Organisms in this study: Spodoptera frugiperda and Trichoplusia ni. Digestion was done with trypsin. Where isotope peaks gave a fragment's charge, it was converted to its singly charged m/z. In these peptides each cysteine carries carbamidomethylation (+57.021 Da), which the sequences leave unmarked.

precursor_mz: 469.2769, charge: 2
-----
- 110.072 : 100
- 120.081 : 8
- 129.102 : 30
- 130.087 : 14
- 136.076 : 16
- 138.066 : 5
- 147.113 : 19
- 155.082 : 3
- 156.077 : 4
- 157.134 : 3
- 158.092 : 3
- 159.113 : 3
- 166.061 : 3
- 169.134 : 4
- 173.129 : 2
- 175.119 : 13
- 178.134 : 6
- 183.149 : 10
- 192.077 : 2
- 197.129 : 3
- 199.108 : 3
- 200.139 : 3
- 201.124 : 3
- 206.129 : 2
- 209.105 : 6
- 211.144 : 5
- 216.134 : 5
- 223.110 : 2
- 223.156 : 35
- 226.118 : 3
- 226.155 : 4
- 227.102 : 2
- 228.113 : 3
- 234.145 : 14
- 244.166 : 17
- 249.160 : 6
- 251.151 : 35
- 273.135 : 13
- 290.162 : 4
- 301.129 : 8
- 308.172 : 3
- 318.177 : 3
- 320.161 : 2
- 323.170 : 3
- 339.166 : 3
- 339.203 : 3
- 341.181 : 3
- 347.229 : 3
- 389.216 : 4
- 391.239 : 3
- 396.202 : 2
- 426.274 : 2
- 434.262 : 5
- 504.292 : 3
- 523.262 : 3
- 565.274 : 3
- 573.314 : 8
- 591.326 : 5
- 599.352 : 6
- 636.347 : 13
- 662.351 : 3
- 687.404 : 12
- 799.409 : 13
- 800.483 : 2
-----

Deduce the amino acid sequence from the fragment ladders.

Since the precursor at m/z 469.2769 has charge 2+, its neutral mass is 936.539 Da.

Take water plus a proton (19.018) as the start and read the y series from the C-terminus:
y1 147.113: +128.095 = K
y2 234.145: +87.032 = S
y3 347.229: +113.084 = L/I
y4 434.262: +87.033 = S
y? 687.404: +253.142 = possibly P + R (order not shown)
y? 800.483: +113.079 = L/I
Step from the final y ion to the whole peptide (MH+): 137.06 = H

Take a proton (1.007) as the start and read the b series from the N-terminus:
b2 251.151: +250.144 = possibly H + L/I (order not shown)
b3 308.172: +57.021 = G
b5 504.292: +196.120 = possibly P + V (order not shown)
b6 591.326: +87.034 = S
The last b ion falls 328.21 short of MH+ minus water, which corresponds to unidentified residues

Together the steps give HLG[196.120 Da]SLSK, with each open stretch written as its mass. Mass does not tell L from I, so L stands for either.

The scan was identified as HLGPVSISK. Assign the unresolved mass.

196.120: PV, 196.121 by calculation
Its calculated mass is 936.539 Da, and the precursor gives 936.539.

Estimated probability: 0.99
Fragment matches: 110.072 is imm(H) | 129.102 is y1-H2O | 130.087 is y1-NH3 | 147.113 is y1 | 155.082 is int. GP | 169.134 is int. PV-CO | 173.129 is int. SI-CO | 197.129 is int. PV | 201.124 is int. SI | 216.134 is y2-H2O | 223.156 is a2 | 234.145 is y2 | 251.151 is b2 | 290.162 is b3-H2O | 308.172 is b3 | 341.181 is int. GPVS | 347.229 is y3 | 434.262 is y4 | 504.292 is b5 | 573.314 is b6-H2O | 591.326 is b6 | 687.404 is y7 | 800.483 is y8